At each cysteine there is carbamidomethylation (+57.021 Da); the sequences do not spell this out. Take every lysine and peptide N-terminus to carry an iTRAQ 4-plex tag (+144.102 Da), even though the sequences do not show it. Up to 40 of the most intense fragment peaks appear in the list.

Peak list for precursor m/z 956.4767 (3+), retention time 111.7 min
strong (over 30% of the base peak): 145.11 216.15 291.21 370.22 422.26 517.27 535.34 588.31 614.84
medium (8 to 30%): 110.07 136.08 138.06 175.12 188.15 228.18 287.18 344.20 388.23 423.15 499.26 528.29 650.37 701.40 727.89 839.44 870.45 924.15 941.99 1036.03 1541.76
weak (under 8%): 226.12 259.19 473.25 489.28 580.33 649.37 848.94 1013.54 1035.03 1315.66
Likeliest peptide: AATEALGEKS[Phospho]PEGTTVSGYDIMK - 99%
Modifications: phosphorylation on S10; Molecular formula: C112[13C]9H200N28[15N]3O44PS; Mass error: +1.6 ppm; Matched intensity: 83%; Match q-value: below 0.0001; Protein: Myosin phosphatase Rho-interacting protein (Mprip, P97434); Location: 967-989; Taxon: Mus musculus; Neutral mass: 2866.408 Da
Peak identities:
ion	m/z
imm(Y)	136.08
cleaved tag	145.11
a1	188.15
b1	216.15
a2	259.19
b2	287.18
y1	291.21
b3-18	370.22
b3	388.23
y2	422.26
internal SGYD	423.15
a4	489.28
b4-18	499.26
b4	517.27
y3	535.34
b9(2+)	580.33
b5	588.31
b10-98(2+)	614.84
y4	650.37
b6	701.40
b12-98(2+)	727.89
y6	870.45
y15-98(2+)	941.99
y17-98(2+)	1035.03
y11	1315.66
y13	1541.76

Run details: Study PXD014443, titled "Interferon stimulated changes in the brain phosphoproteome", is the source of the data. The sample derives from Mus musculus. Sample conditions: material: primary astrocytes; extract: singly phosphorylated peptides; fraction: 2. The digesting enzyme was trypsin. Instrument used: Q Exactive.